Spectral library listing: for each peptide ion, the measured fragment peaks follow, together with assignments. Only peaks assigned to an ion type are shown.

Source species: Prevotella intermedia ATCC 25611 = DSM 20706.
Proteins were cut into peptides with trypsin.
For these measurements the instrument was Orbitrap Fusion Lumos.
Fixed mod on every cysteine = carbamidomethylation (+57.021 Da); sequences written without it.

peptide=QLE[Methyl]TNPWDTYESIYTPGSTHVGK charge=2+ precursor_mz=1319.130
110.071  348 immonium H
129.102  786 y1-H2O+
130.086  379 y1-NH3+
136.075  1289 immonium Y
147.113  938 y1+
204.134  970 y2+
214.155  1350 a2+
224.139  924 b2-H2O+
237.135  764 internal HV
242.150  1305 b2+
256.144  536 internal PW-CO
284.138  533 internal PW
313.151  440 internal TNP
367.198  649 b3-H2O+
368.181  1320 b3-NH3+
385.210  1190 b3+
399.166  1946 internal PWD
440.263  1803 y4+
468.243  630 b4-H2O+
469.229  602 b4-NH3+
480.221  1533 internal PGSTH
486.256  453 b4+
500.213  704 internal PWDT
579.289  2157 internal PGSTHV
582.286  1313 b5-H2O+
583.270  680 b5-NH3+
685.363  748 y7+
764.406  1098 y8-H2O+
782.416  10000 y8+
792.321  964 internal PWDTYE
883.463  2964 y9+
1046.526  2382 y10+
1159.601  626 y11+
1246.643  1992 y12+
1375.689  1008 y13+
1538.749  626 y14+
1639.794  1205 y15+
Certainty: high